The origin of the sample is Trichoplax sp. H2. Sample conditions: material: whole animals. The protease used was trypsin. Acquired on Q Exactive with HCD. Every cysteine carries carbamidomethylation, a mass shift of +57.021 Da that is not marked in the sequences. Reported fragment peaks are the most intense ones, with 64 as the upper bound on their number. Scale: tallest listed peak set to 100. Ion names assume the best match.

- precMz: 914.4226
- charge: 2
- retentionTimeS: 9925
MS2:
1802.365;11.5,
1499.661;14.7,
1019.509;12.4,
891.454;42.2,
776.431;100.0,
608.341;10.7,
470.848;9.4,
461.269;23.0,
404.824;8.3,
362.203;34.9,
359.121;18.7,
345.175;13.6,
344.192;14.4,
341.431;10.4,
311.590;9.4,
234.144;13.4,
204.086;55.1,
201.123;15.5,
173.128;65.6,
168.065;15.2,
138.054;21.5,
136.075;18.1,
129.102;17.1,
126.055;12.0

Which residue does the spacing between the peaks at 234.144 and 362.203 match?
The gap amounts to 128.059; the matching residue is glutamine (Q) at residue mass 128.059.

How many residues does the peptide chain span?
A total of 16 residues.

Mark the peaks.
234.144: y2, 362.203: y3, 461.269: y4, 608.341: y5, 776.431: y7, 891.454: y8, 1019.509: y9, 1499.661: y13, 201.123: b2, 129.102: y1-H2O, 344.192: y3-H2O, 345.175: y3-NH3, 173.128: a2, 359.121: internal-QDD, 136.075: imm Y

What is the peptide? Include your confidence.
{"SLQDDSYQDPAFVQSK": "99%"}

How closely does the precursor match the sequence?
Since the calculated m/z is 914.4234, the error works out to -0.9 ppm.

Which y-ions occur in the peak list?
y2, y3, y4, y5, y7, y8, y9 and y13.